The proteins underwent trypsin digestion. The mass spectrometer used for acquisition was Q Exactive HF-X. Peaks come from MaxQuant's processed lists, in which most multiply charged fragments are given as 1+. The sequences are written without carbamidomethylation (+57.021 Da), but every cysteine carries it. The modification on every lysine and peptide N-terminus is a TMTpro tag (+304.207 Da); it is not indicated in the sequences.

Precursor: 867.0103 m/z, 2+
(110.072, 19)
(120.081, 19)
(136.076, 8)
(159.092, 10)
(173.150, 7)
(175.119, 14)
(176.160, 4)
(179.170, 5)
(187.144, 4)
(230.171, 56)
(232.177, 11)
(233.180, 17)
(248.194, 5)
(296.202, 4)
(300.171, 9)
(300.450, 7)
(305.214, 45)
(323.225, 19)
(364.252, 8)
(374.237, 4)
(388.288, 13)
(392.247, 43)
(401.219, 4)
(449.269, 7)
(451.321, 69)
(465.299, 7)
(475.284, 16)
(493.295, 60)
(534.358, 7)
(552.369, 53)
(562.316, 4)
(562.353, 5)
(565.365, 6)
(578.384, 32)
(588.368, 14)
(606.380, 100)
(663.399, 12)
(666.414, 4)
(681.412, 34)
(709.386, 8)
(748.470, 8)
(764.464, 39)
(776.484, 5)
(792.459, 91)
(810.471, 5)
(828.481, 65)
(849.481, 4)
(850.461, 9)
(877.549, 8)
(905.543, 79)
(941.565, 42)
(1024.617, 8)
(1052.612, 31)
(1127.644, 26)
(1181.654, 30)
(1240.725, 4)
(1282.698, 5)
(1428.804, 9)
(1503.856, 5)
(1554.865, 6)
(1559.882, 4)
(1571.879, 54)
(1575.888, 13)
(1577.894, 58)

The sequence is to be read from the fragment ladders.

Precursor m/z = 867.0103, charge = 2+, neutral mass = 1732.006 Da.

y ions read from the C-terminal end; the starting point is water plus a proton (19.018):
y1 451.321: +432.303 = K(+304.21)
y2 552.369: +101.048 = T
y3 681.412: +129.043 = E
y4 828.481: +147.069 = F
y5 941.565: +113.084 = L/I
y6 1127.644: +186.079 = W
y7 1240.725: +113.081 = L/I
Between the last y ion and the whole peptide (MH+): 492.29 = possibly G + M, or S + T, after taking off the terminal +304.21

Take a proton (1.007) as the start and read the b series from the N-terminus:
b1 392.247: +391.240 = S with the terminal +304.21
b2 493.295: +101.048 = T
b3 606.380: +113.085 = L/I
b4 792.459: +186.079 = W
b5 905.543: +113.084 = L/I
b6 1052.612: +147.069 = F
b7 1181.654: +129.042 = E
b8 1282.698: +101.044 = T
From the final b ion to the full peptide (MH+, water subtracted): 432.30 = K(+304.21)

The match is STLWLFETK (calculated mass 1732.006 Da). Telling L from I takes more than these masses.

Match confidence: confident, 99%
Peak labels: 606.380 (b3), 792.459 (b4), 905.543 (b5), 451.321 (y1), 828.481 (y4), 493.295 (b2), 552.369 (y2), 305.214 (whole tag), 392.247 (b1), 941.565 (y5), 764.464 (a4), 681.412 (y3), 578.384 (a3), 1052.612 (b6), 1181.654 (b7), 1127.644 (y6), 120.081 (Imm-F), 475.284 (b2-H2O), 588.368 (b3-H2O), 663.399 (y3-H2O), 159.092 (Imm-W), 300.171 (internal LW), 877.549 (a5), 1024.617 (a6), 364.252 (a1), 465.299 (a2), 534.358 (y2-H2O), 1282.698 (b8), 810.471 (y4-H2O), 1240.725 (y7), 401.219 (internal TLW)